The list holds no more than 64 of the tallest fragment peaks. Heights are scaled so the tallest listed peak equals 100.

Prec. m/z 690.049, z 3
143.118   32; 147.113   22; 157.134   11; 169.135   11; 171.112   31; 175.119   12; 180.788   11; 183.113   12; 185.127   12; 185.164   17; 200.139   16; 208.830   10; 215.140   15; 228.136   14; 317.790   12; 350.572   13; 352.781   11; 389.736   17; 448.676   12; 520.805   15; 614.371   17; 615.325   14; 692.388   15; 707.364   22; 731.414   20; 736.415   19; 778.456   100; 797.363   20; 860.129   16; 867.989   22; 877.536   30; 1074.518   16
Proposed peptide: AVYPSSVLM[Oxidation]NIVPAHVAGVK, 0.90
Modifications: oxidation on M9
Molecular formula: C94H154N24O26S
Calculated monoisotopic mass: 2067.1187 Da
Matched intensity: 46%
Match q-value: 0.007
Protein match: Histidinol dehydrogenase (hisD, B0MDQ5)
Location: 135-154
Labelled peaks: y8 (778.456), a2 (143.118), b2 (171.112), y9 (877.536), y17^2+ (867.989), y1 (147.113), y8^2+ (389.736), internal NI-28 (200.139), internal NI (228.136)

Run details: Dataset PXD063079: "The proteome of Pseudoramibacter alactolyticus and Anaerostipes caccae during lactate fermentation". The study covers Anaerostipes caccae and Pseudoramibacter alactolyticus. Experimental condition: material: cells; time: mid-exponential phase. Proteolytic enzyme: trypsin. Instrument = Q Exactive; fragmentation = HCD.